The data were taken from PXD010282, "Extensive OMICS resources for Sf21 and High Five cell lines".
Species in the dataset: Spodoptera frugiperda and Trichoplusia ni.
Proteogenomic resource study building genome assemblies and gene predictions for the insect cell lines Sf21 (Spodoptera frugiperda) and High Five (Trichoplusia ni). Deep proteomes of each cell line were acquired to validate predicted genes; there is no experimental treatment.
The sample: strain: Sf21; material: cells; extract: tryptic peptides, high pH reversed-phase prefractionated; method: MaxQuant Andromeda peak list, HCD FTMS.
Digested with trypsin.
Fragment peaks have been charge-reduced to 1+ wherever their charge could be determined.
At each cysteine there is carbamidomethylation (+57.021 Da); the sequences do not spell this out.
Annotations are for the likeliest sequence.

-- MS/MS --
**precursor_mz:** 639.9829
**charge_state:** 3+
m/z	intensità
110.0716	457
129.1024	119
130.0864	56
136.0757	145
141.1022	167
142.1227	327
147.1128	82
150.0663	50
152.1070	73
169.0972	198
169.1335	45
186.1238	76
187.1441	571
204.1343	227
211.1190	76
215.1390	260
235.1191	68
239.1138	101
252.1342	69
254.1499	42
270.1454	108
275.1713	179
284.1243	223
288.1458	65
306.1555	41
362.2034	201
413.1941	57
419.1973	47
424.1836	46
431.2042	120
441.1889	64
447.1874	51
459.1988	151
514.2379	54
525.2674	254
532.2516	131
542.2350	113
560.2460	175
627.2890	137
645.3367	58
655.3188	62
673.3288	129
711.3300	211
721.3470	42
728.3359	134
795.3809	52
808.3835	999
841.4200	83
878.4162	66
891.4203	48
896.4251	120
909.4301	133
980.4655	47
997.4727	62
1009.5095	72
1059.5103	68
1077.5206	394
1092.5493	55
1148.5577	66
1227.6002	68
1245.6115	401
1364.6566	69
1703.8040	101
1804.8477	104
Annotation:
147.1128  y1
204.1343  y2
275.1713  y3
362.2034  y4
525.2674  y5
711.3300  y7
808.3835  y8
909.4301  y9
980.4655  y10
1077.5206  y11
1148.5577  y12
1245.6115  y13
1703.8040  y17
1804.8477  y18
215.1390  b2
673.3288  b6
841.4200  b8
1009.5095  b10
129.1024  y1-H2O
130.0864  y1-NH3
186.1238  y2-H2O
891.4203  y9-H2O
1059.5103  y11-H2O
1227.6002  y13-H2O
1364.6566  y14-H2O
254.1499  b3-H2O
655.3188  b6-H2O
1092.5493  b11-H2O
187.1441  a2
645.3367  a6
141.1022  internal-PA-CO
169.0972  internal-PA
211.1190  internal-TH-CO
235.1191  internal-HP
239.1138  internal-TH
252.1342  internal-PAT-H2O
270.1454  internal-PAT
284.1243  internal-PAD
306.1555  internal-HPA
447.1874  internal-PADY
459.1988  internal-GYTH
110.0716  imm(H)
136.0757  imm(Y)
Candidate: ITGYTHPAPATPADYSAGK, probability 99%
Elemental formula: C86H128N22O28
Calculated monoisotopic mass: 1916.9268 Da
Precursor mass error: +0.0 ppm
Intensity explained: 78%
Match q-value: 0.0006
Precursor neutral mass: 1916.927 Da